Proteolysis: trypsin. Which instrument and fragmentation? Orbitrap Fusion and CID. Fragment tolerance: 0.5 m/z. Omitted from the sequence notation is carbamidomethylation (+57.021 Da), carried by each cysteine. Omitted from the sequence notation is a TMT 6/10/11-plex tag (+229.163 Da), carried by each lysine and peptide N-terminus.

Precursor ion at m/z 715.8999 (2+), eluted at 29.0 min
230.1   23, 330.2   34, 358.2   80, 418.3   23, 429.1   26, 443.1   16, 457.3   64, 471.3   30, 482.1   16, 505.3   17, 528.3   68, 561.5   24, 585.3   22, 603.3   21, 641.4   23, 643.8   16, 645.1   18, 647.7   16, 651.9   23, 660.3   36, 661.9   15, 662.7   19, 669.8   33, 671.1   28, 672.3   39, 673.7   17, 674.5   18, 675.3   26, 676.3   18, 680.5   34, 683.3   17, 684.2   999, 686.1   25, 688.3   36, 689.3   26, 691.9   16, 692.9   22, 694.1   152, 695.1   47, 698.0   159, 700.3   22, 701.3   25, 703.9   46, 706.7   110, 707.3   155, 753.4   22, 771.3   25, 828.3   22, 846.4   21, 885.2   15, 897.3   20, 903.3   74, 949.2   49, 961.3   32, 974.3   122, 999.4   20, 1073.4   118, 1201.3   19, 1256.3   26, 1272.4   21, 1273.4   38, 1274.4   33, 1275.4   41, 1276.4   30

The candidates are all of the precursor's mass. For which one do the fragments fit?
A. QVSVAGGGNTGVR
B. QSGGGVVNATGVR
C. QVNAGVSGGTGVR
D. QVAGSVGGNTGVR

Choice D, QVAGSVGGNTGVR.

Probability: 99%
Fragment ions: [(330.2, "a(1)+"), (358.2, "b(1)+"), (457.3, "b(2)+"), (603.3, "y(6)+"), (660.3, "y(7)+"), (672.3, "b(5)+"), (706.7, "p-H2O++"), (753.4, "b(6)-H2O+"), (771.3, "b(6)+"), (846.4, "y(9)+"), (974.3, "y(11)+"), (1073.4, "y(12)+")]